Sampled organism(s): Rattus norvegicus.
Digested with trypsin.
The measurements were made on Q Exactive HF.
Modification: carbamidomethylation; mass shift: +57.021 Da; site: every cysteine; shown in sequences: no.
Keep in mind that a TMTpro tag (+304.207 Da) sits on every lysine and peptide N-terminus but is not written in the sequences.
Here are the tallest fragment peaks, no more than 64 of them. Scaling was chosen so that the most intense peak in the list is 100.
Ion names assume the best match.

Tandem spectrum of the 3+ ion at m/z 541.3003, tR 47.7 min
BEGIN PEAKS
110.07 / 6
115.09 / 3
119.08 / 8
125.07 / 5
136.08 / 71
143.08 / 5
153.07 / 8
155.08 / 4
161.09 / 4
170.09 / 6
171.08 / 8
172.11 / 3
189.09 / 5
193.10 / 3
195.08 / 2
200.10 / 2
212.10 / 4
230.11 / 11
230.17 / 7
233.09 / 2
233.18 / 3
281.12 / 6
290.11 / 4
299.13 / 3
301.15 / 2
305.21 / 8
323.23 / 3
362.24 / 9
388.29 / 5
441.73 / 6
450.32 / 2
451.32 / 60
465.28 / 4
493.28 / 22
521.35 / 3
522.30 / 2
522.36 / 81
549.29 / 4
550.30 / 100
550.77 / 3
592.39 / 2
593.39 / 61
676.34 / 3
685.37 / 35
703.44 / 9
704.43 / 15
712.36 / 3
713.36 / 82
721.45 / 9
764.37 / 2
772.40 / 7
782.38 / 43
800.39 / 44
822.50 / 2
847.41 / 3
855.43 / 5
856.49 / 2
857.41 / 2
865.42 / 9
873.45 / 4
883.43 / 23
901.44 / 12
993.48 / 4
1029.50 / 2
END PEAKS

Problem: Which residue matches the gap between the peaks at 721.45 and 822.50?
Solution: The gap amounts to 101.05; the matching residue is threonine (T) at residue mass 101.05.

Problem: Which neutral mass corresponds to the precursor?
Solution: It comes to 1620.879 Da, via (m/z − 1.00728) × 3.

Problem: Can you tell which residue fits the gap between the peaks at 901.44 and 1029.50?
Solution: The gap comes to 128.06. The residue that fits is glutamine (Q), residue mass 128.06.

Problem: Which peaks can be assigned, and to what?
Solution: 550.30 -> b(3), 713.36 -> b(4), 522.36 -> y(2), 136.08 -> imm(Y), 593.39 -> y(3), 451.32 -> y(1), 800.39 -> b(5), 782.38 -> b(5)-H2O, 685.37 -> a(4), 883.43 -> b(6)-H2O, 493.28 -> b(2), 704.43 -> y(4)-NH3, 901.44 -> b(6), 230.11 -> int(TQ), 703.44 -> y(4)-H2O, 362.24 -> b(1), 721.45 -> y(4), 305.21 -> intact tag, 171.08 -> int(ST-H2O), 772.40 -> a(5), 143.08 -> int(AA), 189.09 -> int(ST), 873.45 -> a(6), 161.09 -> int(ST-CO), 212.10 -> int(TQ-H2O), 465.28 -> a(2), 115.09 -> int(AA-CO), 172.11 -> int(QA-CO), 200.10 -> int(QA), 522.30 -> a(3), 822.50 -> y(5), 1029.50 -> b(7), 301.15 -> int(TQA)

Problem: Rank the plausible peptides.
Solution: {"GMGYSTQAAK": "very strong, 99%"}

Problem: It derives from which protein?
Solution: Negative regulator of ubiquitin-like proteins 1 (Nub1, A0ABK0LZ87), residues 447 to 456.

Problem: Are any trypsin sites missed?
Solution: Missed cleavages: none.

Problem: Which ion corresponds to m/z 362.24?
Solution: The ion b(1) gives the peak at m/z 362.24; it corresponds to the first residue (G), charge 1+.